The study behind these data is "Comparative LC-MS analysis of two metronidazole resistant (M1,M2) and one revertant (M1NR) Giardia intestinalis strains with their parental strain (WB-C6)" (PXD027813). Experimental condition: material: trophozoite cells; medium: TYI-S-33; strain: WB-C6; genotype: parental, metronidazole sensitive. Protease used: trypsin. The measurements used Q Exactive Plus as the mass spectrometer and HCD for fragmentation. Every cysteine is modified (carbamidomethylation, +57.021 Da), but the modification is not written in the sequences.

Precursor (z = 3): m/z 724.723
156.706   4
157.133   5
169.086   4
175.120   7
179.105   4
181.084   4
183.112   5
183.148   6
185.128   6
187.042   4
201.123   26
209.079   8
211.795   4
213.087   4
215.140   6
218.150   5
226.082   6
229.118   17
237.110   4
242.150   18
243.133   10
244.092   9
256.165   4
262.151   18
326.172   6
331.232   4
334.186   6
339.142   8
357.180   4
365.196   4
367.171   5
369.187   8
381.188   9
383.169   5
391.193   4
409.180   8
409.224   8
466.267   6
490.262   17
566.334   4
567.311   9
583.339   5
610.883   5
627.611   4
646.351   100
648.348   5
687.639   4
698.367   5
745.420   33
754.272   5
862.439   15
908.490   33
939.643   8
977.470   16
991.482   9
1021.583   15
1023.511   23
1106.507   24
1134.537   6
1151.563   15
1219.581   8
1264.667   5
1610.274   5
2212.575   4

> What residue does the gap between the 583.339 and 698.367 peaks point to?
Between the peaks lies a gap of 115.028, matching aspartate (D), for which the residue mass is 115.027.

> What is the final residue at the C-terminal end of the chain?
Arginine, written R.

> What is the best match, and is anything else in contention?
ELLQVDPLLQDYVGVVESR - very high

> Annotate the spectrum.
y6 (646.351), y8 (908.490), y7 (745.420), VE-CO internal (201.123), y9 (1023.511), LQ internal (242.150), y2 (262.151), VE internal (229.118), y4 (490.262), y10 (1151.563), b9 (1021.583), b2 (243.133), QD internal (244.092), PLLQD internal (567.311), y1 (175.120), b4-H2O (466.267), y10-NH3 (1134.537), DPL internal (326.172), a2 (215.140), b6 (698.367), b11 (1264.667), b5 (583.339), y3 (391.193), VGV internal (256.165), DP internal (213.087)

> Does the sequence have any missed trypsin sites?
There are none.